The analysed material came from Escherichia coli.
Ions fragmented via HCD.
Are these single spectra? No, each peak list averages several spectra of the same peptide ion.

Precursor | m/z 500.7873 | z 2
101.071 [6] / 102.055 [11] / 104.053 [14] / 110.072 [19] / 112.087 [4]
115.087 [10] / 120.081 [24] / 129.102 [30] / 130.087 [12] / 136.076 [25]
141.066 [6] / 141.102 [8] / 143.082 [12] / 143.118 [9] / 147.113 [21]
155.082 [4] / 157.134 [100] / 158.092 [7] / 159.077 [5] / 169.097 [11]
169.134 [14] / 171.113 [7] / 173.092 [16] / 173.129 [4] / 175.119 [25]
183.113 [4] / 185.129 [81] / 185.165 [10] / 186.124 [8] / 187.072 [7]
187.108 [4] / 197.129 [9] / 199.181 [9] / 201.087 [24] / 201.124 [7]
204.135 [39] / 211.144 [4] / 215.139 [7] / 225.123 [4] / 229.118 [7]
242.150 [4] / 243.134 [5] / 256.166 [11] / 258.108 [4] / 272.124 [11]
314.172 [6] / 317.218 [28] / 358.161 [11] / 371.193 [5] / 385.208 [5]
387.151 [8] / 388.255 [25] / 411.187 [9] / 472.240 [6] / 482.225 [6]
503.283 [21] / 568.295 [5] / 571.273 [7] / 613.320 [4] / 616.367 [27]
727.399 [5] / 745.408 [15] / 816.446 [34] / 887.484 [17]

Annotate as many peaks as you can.
a2: 157.134
b2: 185.129
y2: 204.135
y8: 816.446
y1-18: 129.102
y3: 317.218
y6: 616.367
y4: 388.255
int(AE): 201.087
y1: 147.113
y5: 503.283
y9: 887.484
int(AE-28): 173.092
y7: 745.408
int(AA): 143.082
y1-17: 130.087
Imm-E: 102.055
b3: 256.166
int(ELD): 358.161
int(AAE): 272.124
int(AA-28): 115.087
int(LG-28): 143.118
y2-18: 186.124
int(LG): 171.113
int(EL-28): 215.139
int(LD-28): 201.124
int(LD): 229.118
int(DA): 187.072
int(AEL): 314.172
int(DA-28): 159.077
y7-18: 727.399
b4: 385.208
int(EL): 243.134
int(EL-18): 225.123
b6: 613.320
int(ALG): 242.150
y2-17: 187.108

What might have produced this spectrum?
* LAAELDALGK (99%)

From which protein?
Phosphoglycerate kinase (pgk, P0A799), residues 167 to 176.

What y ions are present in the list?
y1, y2, y3, y4, y5, y6, y7, y8 and y9.

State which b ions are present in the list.
b2, b3, b4 and b6.